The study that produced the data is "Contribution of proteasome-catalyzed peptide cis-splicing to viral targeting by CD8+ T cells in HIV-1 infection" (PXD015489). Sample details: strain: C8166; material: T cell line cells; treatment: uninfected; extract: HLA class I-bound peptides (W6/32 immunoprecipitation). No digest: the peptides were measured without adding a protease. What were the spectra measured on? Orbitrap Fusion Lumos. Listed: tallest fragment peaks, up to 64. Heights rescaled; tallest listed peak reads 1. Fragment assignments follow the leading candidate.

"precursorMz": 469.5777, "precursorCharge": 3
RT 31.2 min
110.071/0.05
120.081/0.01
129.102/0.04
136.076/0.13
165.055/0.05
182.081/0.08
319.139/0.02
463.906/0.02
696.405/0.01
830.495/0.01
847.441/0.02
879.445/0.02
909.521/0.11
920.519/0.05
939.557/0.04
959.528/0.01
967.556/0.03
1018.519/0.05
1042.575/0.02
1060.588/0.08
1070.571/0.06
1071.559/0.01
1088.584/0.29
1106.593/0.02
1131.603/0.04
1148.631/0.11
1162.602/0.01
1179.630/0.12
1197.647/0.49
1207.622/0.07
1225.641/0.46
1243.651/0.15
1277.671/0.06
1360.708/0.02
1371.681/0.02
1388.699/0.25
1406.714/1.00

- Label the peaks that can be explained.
  y1 = 182.081 | y2 = 319.139 | y6 = 879.445 | y8 = 1148.631 | y9 = 1277.671 | b6 = 847.441 | b8 = 1088.584 | b9 = 1225.641 | y7-NH3 = 1018.519 | y8-NH3 = 1131.603 | b8-H2O = 1070.571 | b8-NH3 = 1071.559 | b9-H2O = 1207.622 | a8 = 1060.588 | a9 = 1197.647 | precursor-NH3^3+ = 463.906 | precursor = 1406.714 | imm(H) = 110.071 | imm(Y) = 136.076

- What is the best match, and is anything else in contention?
  EEIRYRLQHY
Chance of being right: 0.99
Close rivals: none